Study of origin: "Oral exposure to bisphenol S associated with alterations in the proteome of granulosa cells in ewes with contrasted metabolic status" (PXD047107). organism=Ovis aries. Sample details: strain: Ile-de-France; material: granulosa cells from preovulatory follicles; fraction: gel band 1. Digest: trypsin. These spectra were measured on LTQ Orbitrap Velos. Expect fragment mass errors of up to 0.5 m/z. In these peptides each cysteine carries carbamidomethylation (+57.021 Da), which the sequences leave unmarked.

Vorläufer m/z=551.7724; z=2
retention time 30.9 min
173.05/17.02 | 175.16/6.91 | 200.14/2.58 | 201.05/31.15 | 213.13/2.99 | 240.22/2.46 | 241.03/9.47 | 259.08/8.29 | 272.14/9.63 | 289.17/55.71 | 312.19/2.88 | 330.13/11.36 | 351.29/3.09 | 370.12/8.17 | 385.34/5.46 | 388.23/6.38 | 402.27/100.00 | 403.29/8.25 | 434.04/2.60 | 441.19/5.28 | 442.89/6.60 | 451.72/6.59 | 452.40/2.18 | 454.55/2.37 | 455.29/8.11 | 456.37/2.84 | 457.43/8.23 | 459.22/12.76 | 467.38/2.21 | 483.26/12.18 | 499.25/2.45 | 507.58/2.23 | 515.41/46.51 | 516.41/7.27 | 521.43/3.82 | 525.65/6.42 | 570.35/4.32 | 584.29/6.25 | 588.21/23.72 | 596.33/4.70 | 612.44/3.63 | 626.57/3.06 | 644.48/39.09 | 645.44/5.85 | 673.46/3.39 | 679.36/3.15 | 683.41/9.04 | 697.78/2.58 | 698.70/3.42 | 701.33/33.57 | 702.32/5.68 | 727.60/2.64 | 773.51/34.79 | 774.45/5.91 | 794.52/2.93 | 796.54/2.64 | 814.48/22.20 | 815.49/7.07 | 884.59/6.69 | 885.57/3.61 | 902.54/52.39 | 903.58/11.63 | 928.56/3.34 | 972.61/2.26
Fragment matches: 175.16 -> y(1) | 289.17 -> y(2) | 402.27 -> y(3) | 515.41 -> y(4) | 644.48 -> y(5) | 773.51 -> y(6) | 902.54 -> y(7) | 451.72 -> y(7)++ | 201.05 -> b(2) | 330.13 -> b(3) | 459.22 -> b(4) | 588.21 -> b(5) | 701.33 -> b(6) | 814.48 -> b(7) | 928.56 -> b(8) | 272.14 -> y(2)-NH3 | 385.34 -> y(3)-NH3 | 312.19 -> b(3)-H2O | 441.19 -> b(4)-H2O | 683.41 -> b(6)-H2O | 173.05 -> a(2) | 403.29 -> y(3) isotope | 645.44 -> y(5) isotope | 702.32 -> b(6) isotope | 774.45 -> y(6) isotope | 815.49 -> b(7) isotope | 903.58 -> y(7) isotope
First choice: AEEEEILNR (very high)
Modified residues: none
Share of listed intensity explained: 77%
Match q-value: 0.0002
Precursor neutral mass: 1101.530 Da
Order taken from the database: A1-E2